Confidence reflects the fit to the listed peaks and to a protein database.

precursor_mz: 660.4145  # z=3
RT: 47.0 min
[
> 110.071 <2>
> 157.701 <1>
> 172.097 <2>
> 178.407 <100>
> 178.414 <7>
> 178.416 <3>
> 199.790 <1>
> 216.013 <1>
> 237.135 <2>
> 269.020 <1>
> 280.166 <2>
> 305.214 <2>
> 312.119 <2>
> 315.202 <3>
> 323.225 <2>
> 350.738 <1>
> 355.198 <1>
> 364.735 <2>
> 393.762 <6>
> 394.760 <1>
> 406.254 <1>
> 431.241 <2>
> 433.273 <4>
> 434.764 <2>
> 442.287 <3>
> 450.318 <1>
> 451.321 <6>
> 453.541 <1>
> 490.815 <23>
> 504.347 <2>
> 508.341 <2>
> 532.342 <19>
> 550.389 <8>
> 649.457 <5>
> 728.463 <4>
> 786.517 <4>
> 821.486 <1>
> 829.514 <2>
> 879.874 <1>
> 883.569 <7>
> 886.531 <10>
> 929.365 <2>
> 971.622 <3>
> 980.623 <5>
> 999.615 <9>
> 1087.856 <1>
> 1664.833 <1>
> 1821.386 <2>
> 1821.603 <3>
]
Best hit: (+304.21)-GAVPVTGIPPHVVK(+304.21) (confidence 0.99)
Formula: C80[13C]14H157N19[15N]4O22 | Precursor mass error: -0.4 ppm | Explained intensity: 46% | Backbone bonds with an ion: 11 of 13 | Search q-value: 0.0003 | Protein: Ras GTPase-activating protein-binding protein 1 (G3BP1, Q13283) | Protein's organism: Homo sapiens | Neutral mass: 1978.222 Da
Ion assignments: 451.321 y1, 550.389 y2, 649.457 y3, 786.517 y4, 393.762 y4++, 883.569 y5, 442.287 y5++, 980.623 y6, 490.815 y6++, 433.273 b2, 532.342 b3, 728.463 b5, 829.514 b6, 886.531 b7, 999.615 b8, 504.347 a3, 971.622 a8, 237.135 internal HV, 355.198 internal PVTG, 431.241 internal PPHV, 110.071 imm. H, 305.214 cleaved tag

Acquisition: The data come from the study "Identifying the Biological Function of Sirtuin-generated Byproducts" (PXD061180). Biological source: Homo sapiens. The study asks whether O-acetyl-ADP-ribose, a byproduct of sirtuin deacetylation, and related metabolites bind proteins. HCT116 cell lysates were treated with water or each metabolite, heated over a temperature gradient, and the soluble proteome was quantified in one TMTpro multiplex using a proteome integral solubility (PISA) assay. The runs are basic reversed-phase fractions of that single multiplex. Conditions of this sample: strain: HCT116; material: cell lysate; extract: soluble fraction after 48-58 °C heat gradient; multiplexed treatments: water control, O-acetyl-ADP-ribose, ADP-ribose, nicotinamide, NAD, AMP (1 mM each). The protease here was trypsin. Acquisition details: instrument Orbitrap Fusion Lumos, fragmentation HCD.